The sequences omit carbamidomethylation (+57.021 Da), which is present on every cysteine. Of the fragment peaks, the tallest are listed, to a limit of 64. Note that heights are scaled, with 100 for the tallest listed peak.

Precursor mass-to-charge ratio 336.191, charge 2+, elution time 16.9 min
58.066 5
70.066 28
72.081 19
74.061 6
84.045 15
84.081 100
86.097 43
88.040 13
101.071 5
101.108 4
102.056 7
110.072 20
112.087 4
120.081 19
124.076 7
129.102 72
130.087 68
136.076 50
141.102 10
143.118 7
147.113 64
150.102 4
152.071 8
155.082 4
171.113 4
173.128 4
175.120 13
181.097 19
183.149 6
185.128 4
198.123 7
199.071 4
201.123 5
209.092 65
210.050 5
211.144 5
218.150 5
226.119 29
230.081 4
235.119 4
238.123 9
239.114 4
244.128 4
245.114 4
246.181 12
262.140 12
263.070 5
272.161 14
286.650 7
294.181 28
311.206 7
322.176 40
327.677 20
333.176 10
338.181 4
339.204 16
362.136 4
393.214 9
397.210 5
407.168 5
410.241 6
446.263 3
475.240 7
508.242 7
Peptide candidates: {"APGAEVK": "65%"}
Observed mass: 670.367 Da
Peak annotations: [(147.113, "y1"), (246.181, "y2"), (446.263, "y4"), (226.119, "b3"), (129.102, "y1-H2O"), (130.087, "y1-NH3"), (141.102, "a2"), (198.123, "a3"), (327.677, "precursor-NH3(2+)"), (70.066, "imm(P)"), (72.081, "imm(V)"), (84.045, "imm(E-H2O)"), (84.081, "imm(K-NH3)"), (101.108, "imm(K)"), (102.056, "imm(E)")]

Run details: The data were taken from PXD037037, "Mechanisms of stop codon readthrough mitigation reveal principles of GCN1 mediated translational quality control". Species in the dataset: Caenorhabditis elegans and Homo sapiens. Protease used: trypsin. Instrument and fragmentation method: Q Exactive HF, HCD.